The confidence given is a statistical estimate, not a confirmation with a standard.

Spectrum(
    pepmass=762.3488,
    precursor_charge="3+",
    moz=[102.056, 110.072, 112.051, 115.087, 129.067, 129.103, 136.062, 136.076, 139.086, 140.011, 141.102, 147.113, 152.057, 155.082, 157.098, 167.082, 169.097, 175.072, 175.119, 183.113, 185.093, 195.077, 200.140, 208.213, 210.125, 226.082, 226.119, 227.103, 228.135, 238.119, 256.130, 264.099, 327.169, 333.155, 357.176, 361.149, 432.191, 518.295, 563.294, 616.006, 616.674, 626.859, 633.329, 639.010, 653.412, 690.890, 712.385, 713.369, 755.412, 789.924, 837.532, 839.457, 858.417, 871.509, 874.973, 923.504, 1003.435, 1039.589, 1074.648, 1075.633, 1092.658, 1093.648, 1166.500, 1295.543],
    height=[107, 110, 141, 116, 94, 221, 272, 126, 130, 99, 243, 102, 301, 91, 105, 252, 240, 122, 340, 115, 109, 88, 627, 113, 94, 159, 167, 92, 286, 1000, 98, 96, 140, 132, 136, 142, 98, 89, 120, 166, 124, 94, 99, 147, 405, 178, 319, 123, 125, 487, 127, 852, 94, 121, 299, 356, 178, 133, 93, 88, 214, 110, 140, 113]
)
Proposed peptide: SSS(ph)PAVS(ph)EQGRPAPINTTLGR (high)
Mods: phosphorylation on S3 and phosphorylation on S7
Monoisotopic mass: 2284.0250 Da
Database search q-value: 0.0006
Source protein: Uncharacterized protein (NCU04661, Q7S3B3)
Observed mass: 2284.025 Da
Order not fixed by the main ion series: S3-S7, G10-R11, P12-A13, P14-G20
Peaks accounted for: Imm-E at 102.056, b2 at 175.072, y1 at 175.119, y12++ at 626.859, y13++ at 690.890, y14++ at 755.412, y15-H3PO4++ at 789.924, y16-H3PO4++ at 839.457, y8 at 871.509, y17-H3PO4++ at 874.973, y18-H3PO4++ at 923.504, y10 at 1039.589

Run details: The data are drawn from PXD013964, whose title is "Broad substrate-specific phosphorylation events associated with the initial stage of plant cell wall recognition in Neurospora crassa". Sample species: Neurospora crassa. The sample: strain: FGSC 2489; genotype: wild type; medium: Vogel's salts, pre-grown on 2% sucrose; treatment: glucomannodextrins; dose: 2 mM; time: 2 minute; extract: IMAC phosphopeptide enrichment. The protease used was trypsin. Source instrument: Q Exactive.